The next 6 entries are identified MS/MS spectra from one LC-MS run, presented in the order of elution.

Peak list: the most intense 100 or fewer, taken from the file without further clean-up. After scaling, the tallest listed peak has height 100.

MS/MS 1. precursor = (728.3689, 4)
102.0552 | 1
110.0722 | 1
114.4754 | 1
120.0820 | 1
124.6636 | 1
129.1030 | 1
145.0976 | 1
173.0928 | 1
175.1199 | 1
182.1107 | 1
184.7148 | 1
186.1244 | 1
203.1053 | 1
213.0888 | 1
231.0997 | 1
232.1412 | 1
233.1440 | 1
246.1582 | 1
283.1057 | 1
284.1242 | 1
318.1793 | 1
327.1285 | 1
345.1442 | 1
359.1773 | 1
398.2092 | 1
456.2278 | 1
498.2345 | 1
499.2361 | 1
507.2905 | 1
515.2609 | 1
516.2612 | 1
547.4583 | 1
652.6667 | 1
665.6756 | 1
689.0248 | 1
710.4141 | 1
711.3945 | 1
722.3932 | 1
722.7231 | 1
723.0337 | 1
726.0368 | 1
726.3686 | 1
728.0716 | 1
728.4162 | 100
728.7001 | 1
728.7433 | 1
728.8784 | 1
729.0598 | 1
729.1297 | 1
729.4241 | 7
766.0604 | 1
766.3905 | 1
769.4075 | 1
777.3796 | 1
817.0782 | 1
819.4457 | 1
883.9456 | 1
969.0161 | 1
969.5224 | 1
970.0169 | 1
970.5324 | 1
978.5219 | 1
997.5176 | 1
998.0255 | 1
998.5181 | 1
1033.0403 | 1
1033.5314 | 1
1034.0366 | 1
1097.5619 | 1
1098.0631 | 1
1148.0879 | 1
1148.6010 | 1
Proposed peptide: ETNVTATEAGGITQHIGAYQVEHNNKK
How sure: 0.90
Could also be: -
Mass error: +6.8 ppm; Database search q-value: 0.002; Source protein: Translation initiation factor IF-2 (infB, A0A1M6B4N7); Measured neutral mass: 2909.446 Da; Residues the ladder does not order: E1-T2, V4-A6, G11-I12, T13-V21, E22-K27
Fragment ions: 769.4075 -> y(6), 883.9456 -> y(15)++, 969.0161 -> y(17)++ +GI, 997.5176 -> y(18)++ +G, 1033.0403 -> y(19)++ +A, 689.0248 -> y(19)+++, 1097.5619 -> y(20)++ +E, 1148.0879 -> y(21)++ +T, 231.0997 -> b(2) +ET, 345.1442 -> b(3) +N, 129.1030 -> y(1)-H2O, 978.5219 -> y(8)-H2O, 213.0888 -> b(2)-H2O, 327.1285 -> b(3)-H2O, 102.0552 -> a(1), 203.1053 -> a(2), 110.0722 -> Imm-H, 969.5224 -> y(17)++ M+1, 970.0169 -> y(17)++ M+2, 998.0255 -> y(18)++ M+1, 1098.0631 -> y(20)++ M+1

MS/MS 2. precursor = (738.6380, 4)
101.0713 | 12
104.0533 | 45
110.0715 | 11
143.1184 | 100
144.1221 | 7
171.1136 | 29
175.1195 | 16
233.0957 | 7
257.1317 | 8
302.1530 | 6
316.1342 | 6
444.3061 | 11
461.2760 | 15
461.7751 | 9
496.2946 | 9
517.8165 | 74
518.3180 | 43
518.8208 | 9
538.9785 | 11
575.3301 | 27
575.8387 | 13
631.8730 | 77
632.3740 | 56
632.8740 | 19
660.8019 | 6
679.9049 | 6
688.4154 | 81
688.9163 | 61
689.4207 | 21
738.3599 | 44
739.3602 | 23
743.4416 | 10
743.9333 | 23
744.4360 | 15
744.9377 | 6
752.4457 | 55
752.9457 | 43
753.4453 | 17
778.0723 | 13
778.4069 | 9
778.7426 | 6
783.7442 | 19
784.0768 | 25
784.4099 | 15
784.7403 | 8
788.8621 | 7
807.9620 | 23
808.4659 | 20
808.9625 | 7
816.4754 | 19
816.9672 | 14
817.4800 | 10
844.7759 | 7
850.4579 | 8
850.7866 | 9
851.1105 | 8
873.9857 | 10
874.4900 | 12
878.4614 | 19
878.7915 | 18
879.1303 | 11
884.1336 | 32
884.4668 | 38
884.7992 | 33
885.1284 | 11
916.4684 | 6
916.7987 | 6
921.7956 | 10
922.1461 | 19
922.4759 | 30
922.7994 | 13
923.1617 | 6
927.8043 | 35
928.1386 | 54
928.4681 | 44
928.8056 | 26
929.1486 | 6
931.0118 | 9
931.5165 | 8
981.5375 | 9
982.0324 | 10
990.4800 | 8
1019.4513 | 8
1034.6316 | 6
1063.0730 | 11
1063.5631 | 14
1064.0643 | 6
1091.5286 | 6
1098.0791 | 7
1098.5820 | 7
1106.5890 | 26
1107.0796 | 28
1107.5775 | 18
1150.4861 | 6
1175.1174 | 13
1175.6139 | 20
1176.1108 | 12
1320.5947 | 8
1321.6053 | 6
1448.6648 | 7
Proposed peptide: GLMTTVHSYTNDQQILDLPHKDLRR
How sure: 0.99
Could also be: -
Mass error: +4.9 ppm; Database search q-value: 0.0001; Measured neutral mass: 2950.523 Da; Residues the ladder does not order: G1-L2, T5-V6, P19-D22, L23-R24
Fragment ions: 175.1195 -> y(1) +R, 444.3061 -> y(3) +LR, 461.2760 -> y(7)++, 1034.6316 -> y(8) +L, 517.8165 -> y(8)++, 575.3301 -> y(9)++ +D, 631.8730 -> y(10)++ +L, 688.4154 -> y(11)++ +I, 752.4457 -> y(12)++ +Q, 816.4754 -> y(13)++ +Q, 873.9857 -> y(14)++ +D, 931.0118 -> y(15)++ +N, 981.5375 -> y(16)++ +T, 1063.0730 -> y(17)++ +Y, 1106.5890 -> y(18)++ +S, 1175.1174 -> y(19)++ +H, 783.7442 -> y(19)+++, 850.4579 -> y(21)+++ +TV, 884.1336 -> y(22)+++ +T, 927.8043 -> y(23)+++ +M, 171.1136 -> b(2) +GL, 302.1530 -> b(3) +M, 990.4800 -> b(9), 1091.5286 -> b(10) +T, 1320.5947 -> b(12) +ND, 660.8019 -> b(12)++, 1448.6648 -> b(13) +Q, 788.8621 -> b(14)++ +Q, 679.9049 -> y(11)-NH3++, 743.4416 -> y(12)-H2O++, 743.9333 -> y(12)-NH3++, 807.9620 -> y(13)-NH3++, 1098.0791 -> y(18)-NH3++, 143.1184 -> a(2), 233.0957 -> MT internal, 101.0713 -> Imm-Q, 104.0533 -> Imm-M, 110.0715 -> Imm-H, 144.1221 -> a(2) M+1, 461.7751 -> y(7)++ M+1, 518.3180 -> y(8)++ M+1, 518.8208 -> y(8)++ M+2, 632.3740 -> y(10)++ M+1, 632.8740 -> y(10)++ M+2, 688.9163 -> y(11)++ M+1, 689.4207 -> y(11)++ M+2, 744.4360 -> y(12)-NH3++ M+1, 744.9377 -> y(12)-NH3++ M+2, 752.9457 -> y(12)++ M+1, 753.4453 -> y(12)++ M+2, 784.0768 -> y(19)+++ M+1, 784.4099 -> y(19)+++ M+2, 784.7403 -> y(19)+++ M+3, 808.4659 -> y(13)-NH3++ M+1, 808.9625 -> y(13)-NH3++ M+2, 850.7866 -> y(21)+++ M+1, 874.4900 -> y(14)++ M+1, 884.4668 -> y(22)+++ M+1, 884.7992 -> y(22)+++ M+2, 885.1284 -> y(22)+++ M+3, 928.1386 -> y(23)+++ M+1, 928.4681 -> y(23)+++ M+2, 928.8056 -> y(23)+++ M+3, 931.5165 -> y(15)++ M+1, 982.0324 -> y(16)++ M+1, 1098.5820 -> y(18)-NH3++ M+1, 1175.6139 -> y(19)++ M+1, 1176.1108 -> y(19)++ M+2, 1321.6053 -> b(12) M+1

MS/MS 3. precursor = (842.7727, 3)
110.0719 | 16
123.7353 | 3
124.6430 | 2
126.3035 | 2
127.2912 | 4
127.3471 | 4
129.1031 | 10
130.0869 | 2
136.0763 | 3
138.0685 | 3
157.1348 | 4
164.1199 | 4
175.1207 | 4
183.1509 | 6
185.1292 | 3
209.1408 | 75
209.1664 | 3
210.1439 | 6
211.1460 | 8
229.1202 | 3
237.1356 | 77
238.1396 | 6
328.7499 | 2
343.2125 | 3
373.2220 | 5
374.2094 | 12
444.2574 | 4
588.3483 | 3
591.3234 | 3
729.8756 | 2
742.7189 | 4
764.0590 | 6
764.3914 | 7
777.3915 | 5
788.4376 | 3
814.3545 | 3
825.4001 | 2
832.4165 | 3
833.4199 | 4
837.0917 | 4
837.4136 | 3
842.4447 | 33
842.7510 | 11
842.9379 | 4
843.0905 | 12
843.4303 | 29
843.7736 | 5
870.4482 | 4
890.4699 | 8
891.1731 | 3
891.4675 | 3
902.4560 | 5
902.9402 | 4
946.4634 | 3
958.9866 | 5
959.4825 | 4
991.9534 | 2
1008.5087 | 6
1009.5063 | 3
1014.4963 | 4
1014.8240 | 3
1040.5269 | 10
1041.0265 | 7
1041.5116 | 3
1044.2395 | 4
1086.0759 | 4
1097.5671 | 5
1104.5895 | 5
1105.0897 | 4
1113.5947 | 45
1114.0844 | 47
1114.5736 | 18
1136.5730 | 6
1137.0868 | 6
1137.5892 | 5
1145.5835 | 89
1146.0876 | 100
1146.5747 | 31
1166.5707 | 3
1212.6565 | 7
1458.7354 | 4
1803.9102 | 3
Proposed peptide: HVPIYITEDM[+15.9949]VGHKLGEFAPTR
How sure: 0.99
Could also be: -
Mass error: +8.9 ppm; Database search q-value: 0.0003; Source protein: Small ribosomal subunit protein uS19 (rpsS, A0A1M6G877); Measured neutral mass: 2525.296 Da; Residues the ladder does not order: H1-V2, P3-I4, T7-D9, M10-V11, G12-K14, G16-E17, P20-T21
Fragment ions: 175.1207 -> y(1) +R, 373.2220 -> y(3) +PT, 444.2574 -> y(4) +A, 591.3234 -> y(5) +F, 777.3915 -> y(7) +GE, 890.4699 -> y(8) +L, 1212.6565 -> y(11) +GHK, 1458.7354 -> y(13) +M[+15.9949]V, 729.8756 -> y(13)++, 1803.9102 -> y(16) +TED, 902.4560 -> y(16)++, 958.9866 -> y(17)++ +I, 1040.5269 -> y(18)++ +Y, 1145.5835 -> y(20)++ +PI, 764.0590 -> y(20)+++, 237.1356 -> b(2) +HV, 870.4482 -> y(16)-CH4SO++, 1136.5730 -> y(20)-H2O++, 209.1408 -> a(2), 837.0917 -> precursor-NH3+++, 183.1509 -> PI-CO internal, 211.1460 -> PI internal, 374.2094 -> PIY internal, 110.0719 -> Imm-H, 136.0763 -> Imm-Y, 210.1439 -> a(2) M+1, 238.1396 -> b(2) M+1, 764.3914 -> y(20)+++ M+1, 891.4675 -> y(8) M+1, 959.4825 -> y(17)++ M+1, 1041.0265 -> y(18)++ M+1, 1146.0876 -> y(20)++ M+1

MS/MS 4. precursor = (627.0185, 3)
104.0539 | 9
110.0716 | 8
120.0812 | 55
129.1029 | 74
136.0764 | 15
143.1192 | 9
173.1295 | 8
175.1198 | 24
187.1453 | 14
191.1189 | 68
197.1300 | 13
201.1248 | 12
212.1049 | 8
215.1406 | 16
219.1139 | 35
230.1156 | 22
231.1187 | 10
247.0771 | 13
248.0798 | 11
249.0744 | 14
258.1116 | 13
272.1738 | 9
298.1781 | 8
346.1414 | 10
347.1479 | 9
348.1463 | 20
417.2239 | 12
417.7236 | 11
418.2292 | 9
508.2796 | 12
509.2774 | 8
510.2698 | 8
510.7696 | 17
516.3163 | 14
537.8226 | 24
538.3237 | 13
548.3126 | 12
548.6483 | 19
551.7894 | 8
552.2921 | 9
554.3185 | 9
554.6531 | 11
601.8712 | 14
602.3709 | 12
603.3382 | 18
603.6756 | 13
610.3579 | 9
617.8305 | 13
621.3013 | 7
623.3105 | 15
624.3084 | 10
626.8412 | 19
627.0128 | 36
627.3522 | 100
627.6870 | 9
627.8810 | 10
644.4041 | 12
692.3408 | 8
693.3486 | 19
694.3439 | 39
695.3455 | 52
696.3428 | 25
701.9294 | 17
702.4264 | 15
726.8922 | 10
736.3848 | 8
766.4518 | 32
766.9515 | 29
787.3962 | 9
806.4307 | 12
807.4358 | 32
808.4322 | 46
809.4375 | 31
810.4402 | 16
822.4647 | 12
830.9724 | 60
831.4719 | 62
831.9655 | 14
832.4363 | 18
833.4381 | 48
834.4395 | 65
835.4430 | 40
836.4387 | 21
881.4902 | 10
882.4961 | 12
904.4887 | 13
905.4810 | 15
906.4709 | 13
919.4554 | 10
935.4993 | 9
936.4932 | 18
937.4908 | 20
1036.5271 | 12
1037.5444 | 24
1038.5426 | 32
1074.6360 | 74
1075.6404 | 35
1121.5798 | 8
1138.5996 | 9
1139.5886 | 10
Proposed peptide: AFEESLKPYGIKELVR
How sure: 0.99
Could also be: -
Mass error: +4.6 ppm; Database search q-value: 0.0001; Source protein: Acetolactate synthase small subunit (SAMN02745219_01103, A0A1M6E5A2); Measured neutral mass: 1878.034 Da; Residues the ladder does not order: S5-L6, P8-K12, E13-V15
Fragment ions: 175.1198 -> y(1) +R, 516.3163 -> y(4) +ELV, 1074.6360 -> y(9), 537.8226 -> y(9)++, 601.8712 -> y(10)++ +K, 701.9294 -> y(12)++ +SL, 766.4518 -> y(13)++ +E, 830.9724 -> y(14)++ +E, 554.3185 -> y(14)+++, 603.3382 -> y(15)+++ +F, 219.1139 -> b(2) +AF, 822.4647 -> y(14)-NH3++, 787.3962 -> b(7)-H2O, 191.1189 -> a(2), 120.0812 -> Imm-F, 136.0764 -> Imm-Y, 538.3237 -> y(9)++ M+1, 554.6531 -> y(14)+++ M+1, 602.3709 -> y(10)++ M+1, 603.6756 -> y(15)+++ M+1, 702.4264 -> y(12)++ M+1, 766.9515 -> y(13)++ M+1, 831.4719 -> y(14)++ M+1, 1075.6404 -> y(9) M+1

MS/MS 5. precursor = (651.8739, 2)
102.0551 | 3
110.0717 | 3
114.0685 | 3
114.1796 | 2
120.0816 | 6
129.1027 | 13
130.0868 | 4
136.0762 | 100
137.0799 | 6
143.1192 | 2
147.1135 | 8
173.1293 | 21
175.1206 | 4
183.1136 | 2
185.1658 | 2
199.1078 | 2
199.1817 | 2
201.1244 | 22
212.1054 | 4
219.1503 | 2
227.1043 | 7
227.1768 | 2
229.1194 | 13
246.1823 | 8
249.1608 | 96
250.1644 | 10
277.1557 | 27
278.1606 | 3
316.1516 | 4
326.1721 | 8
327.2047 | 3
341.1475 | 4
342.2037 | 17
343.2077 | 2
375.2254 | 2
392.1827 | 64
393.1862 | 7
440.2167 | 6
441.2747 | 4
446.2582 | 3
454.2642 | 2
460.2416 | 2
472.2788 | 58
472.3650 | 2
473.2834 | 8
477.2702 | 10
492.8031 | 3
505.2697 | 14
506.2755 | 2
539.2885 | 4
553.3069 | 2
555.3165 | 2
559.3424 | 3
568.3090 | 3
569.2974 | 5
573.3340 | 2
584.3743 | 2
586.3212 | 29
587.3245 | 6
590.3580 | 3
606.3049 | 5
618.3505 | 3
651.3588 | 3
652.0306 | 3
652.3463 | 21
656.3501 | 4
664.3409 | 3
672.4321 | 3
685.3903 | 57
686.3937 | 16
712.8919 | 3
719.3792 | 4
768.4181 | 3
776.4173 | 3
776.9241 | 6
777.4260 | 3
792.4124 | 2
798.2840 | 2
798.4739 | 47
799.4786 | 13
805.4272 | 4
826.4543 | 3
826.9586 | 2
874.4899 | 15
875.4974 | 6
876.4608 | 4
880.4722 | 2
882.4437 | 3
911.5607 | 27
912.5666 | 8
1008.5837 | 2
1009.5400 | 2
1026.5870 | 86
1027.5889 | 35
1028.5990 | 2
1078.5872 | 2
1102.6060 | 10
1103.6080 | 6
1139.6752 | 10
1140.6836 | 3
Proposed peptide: YLDLIVNPEVK
How sure: 0.99
Could also be: -
Mass error: +7.8 ppm; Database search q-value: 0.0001; Measured neutral mass: 1301.733 Da; Residues the ladder does not order: none
Fragment ions: 147.1135 -> y(1) +K, 246.1823 -> y(2) +V, 375.2254 -> y(3) +E, 472.2788 -> y(4) +P, 586.3212 -> y(5) +N, 685.3903 -> y(6) +V, 798.4739 -> y(7) +I, 911.5607 -> y(8) +L, 1026.5870 -> y(9) +D, 1139.6752 -> y(10) +L, 277.1557 -> b(2) +YL, 392.1827 -> b(3) +D, 505.2697 -> b(4) +L, 618.3505 -> b(5) +I, 129.1027 -> y(1)-H2O, 130.0868 -> y(1)-NH3, 454.2642 -> y(4)-H2O, 568.3090 -> y(5)-H2O, 569.2974 -> y(5)-NH3, 1008.5837 -> y(9)-H2O, 249.1608 -> a(2), 477.2702 -> a(4), 590.3580 -> a(5), 199.1078 -> PE-CO internal, 199.1817 -> LI-CO internal, 201.1244 -> LD-CO internal, 212.1054 -> NP internal, 227.1043 -> PE internal, 227.1768 -> LI internal, 229.1194 -> LD internal, 326.1721 -> PEV internal, 327.2047 -> IVN internal, 341.1475 -> NPE internal, 342.2037 -> LDL internal, 440.2167 -> VNPE internal, 441.2747 -> DLIV internal, 102.0551 -> Imm-E, 136.0762 -> Imm-Y, 137.0799 -> Imm-Y M+1, 250.1644 -> a(2) M+1, 278.1606 -> b(2) M+1, 343.2077 -> LDL internal M+1, 393.1862 -> b(3) M+1, 473.2834 -> y(4) M+1, 506.2755 -> b(4) M+1, 587.3245 -> y(5) M+1, 686.3937 -> y(6) M+1, 799.4786 -> y(7) M+1, 912.5666 -> y(8) M+1, 1027.5889 -> y(9) M+1, 1028.5990 -> y(9) M+2, 1140.6836 -> y(10) M+1

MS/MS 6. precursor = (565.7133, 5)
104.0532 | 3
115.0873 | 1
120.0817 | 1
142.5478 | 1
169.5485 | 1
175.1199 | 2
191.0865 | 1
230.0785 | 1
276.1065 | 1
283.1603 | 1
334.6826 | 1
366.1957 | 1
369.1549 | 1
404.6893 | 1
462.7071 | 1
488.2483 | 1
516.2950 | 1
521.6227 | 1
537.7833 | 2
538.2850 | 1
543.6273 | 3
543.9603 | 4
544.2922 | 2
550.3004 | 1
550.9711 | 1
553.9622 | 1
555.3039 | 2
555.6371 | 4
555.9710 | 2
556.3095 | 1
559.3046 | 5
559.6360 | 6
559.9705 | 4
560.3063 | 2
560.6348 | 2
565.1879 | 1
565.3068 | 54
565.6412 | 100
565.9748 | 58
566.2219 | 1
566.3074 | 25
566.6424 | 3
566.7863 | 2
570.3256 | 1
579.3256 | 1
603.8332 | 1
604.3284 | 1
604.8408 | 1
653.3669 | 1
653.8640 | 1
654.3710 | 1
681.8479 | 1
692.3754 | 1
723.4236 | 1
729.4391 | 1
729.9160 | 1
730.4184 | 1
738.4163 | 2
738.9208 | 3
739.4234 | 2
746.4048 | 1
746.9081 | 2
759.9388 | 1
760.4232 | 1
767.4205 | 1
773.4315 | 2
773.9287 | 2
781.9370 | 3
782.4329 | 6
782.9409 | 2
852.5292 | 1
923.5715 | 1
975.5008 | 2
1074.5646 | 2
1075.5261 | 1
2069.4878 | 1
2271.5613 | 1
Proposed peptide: AALNHPELEVVAVNDLTDAGTLAHLLK
How sure: 0.90
Could also be: -
Mass error: +6.0 ppm; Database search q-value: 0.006; Source protein: Glyceraldehyde-3-phosphate dehydrogenase (SAMN02745219_00963, A0A1M6DLS5); Measured neutral mass: 2823.530 Da; Residues the ladder does not order: A1-H5, E7-E9, V11-L16, T17-D18, G20-K27
Fragment ions: 852.5292 -> y(8), 923.5715 -> y(9) +A, 570.3256 -> y(11)++ +TD, 773.4315 -> y(22)+++, 604.3284 -> b(6), 975.5008 -> b(9) +ELE, 488.2483 -> b(9)++, 1074.5646 -> b(10) +V, 537.7833 -> b(10)++, 781.9370 -> y(15)-H2O++, 782.4329 -> y(15)-NH3++, 115.0873 -> a(2), 538.2850 -> b(10)++ M+1, 782.9409 -> y(15)-NH3++ M+1

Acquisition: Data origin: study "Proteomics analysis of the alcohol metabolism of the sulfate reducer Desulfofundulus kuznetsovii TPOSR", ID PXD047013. The specimen is from Desulfofundulus sp. TPOSR. Experimental condition: strain: TPOSR (DSM 110707); genome: GCF_011393055.1; material: cells; treatment: lactate (20 mM) as electron donor; time: mid-exponential phase. The proteins underwent trypsin digestion. Instrument: Orbitrap Exploris 480, HCD.